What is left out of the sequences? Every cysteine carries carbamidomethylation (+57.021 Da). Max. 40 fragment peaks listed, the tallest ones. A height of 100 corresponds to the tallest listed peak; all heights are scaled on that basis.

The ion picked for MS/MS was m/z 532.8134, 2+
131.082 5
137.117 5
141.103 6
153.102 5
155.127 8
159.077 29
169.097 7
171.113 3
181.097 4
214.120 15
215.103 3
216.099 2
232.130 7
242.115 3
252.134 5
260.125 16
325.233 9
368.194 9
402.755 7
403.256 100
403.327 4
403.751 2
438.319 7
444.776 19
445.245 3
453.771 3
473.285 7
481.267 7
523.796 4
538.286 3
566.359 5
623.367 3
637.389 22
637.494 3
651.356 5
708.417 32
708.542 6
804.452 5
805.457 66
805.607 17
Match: TGTPAAQIGLK[Label:13C(6)15N(2)]
Confidence: 99%
Could also be: none
PTMs: a heavy SILAC label on K11
Elemental formula: C40[13C]6H81N11[15N]2O15
Calculated monoisotopic mass: 1063.6117 Da
Precursor mass error: +0.5 ppm
Bond coverage: 5 of 10
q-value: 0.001
Protein's organism: Escherichia coli
Residues the ladder does not order: T1-G2, P4-Q7, G9-L10
Interpreted peaks: 131.082 = a2; 137.117 = y1-H2O; 141.103 = PA-CO internal; 155.127 = y1; 159.077 = b2; 169.097 = PA internal; 171.113 = IG internal; 232.130 = a3; 242.115 = b3-H2O; 260.125 = b3; 325.233 = y3; 368.194 = PAAQ internal; 403.256 = y8(2+); 403.751 = y8(2+) M+1; 438.319 = y4; 444.776 = y9-H2O(2+); 473.285 = y10-H2O(2+)

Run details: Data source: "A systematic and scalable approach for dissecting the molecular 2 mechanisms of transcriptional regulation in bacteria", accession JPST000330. The specimen is from Escherichia coli. Protease for the digest: trypsin. Fragment spectra were generated by HCD and measured on LTQ Orbitrap Elite.